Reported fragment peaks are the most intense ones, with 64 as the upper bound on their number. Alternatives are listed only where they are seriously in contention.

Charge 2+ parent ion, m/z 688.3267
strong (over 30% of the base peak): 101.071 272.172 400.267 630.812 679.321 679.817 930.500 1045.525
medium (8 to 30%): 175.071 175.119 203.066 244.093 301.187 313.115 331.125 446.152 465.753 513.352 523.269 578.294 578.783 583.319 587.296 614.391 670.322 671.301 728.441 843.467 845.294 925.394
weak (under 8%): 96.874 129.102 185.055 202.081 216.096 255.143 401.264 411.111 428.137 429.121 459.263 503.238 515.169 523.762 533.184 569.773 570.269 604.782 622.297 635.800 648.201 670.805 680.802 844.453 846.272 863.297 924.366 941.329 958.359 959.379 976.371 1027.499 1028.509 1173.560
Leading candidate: DSQDSDNTIKPR (prob. 0.99)
Molecular formula: C54H90N18O24 | Calculated mass: 1374.6375 Da | Error: +1.0 ppm | Share of listed intensity explained: 79% | Backbone bonds with an ion: 10 of 11 | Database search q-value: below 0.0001 | Order taken from the database: N7-T8
Fragment matches:
| m/z | ion |
|---|---|
| 101.071 | imm. Q |
| 175.071 | a2 |
| 175.119 | y1 |
| 185.055 | b2-H2O |
| 203.066 | b2 |
| 216.096 | int SQ |
| 244.093 | int QD |
| 255.143 | y2-NH3 |
| 272.172 | y2 |
| 313.115 | b3-H2O |
| 331.125 | b3 |
| 400.267 | y3 |
| 428.137 | b4-H2O |
| 429.121 | b4-NH3 |
| 446.152 | b4 |
| 465.753 | y8++ |
| 513.352 | y4 |
| 515.169 | b5-H2O |
| 523.269 | y9++ |
| 533.184 | b5 |
| 578.294 | y10-H2O++ |
| 578.783 | y10-NH3++ |
| 587.296 | y10++ |
| 622.297 | y11-NH3++ |
| 630.812 | y11++ |
| 679.321 | p-H2O++ |
| 679.817 | p-NH3++ |
| 728.441 | y6 |
| 843.467 | y7 |
| 845.294 | b8-H2O |
| 846.272 | b8-NH3 |
| 863.297 | b8 |
| 930.500 | y8 |
| 1028.509 | y9-NH3 |
| 1045.525 | y9 |

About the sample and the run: Conditions of this sample: organism: Synechococcus; treatment: cyanophage infection. Proteolysis was carried out with trypsin. Mass spectrometer Q Exactive, fragmentation HCD.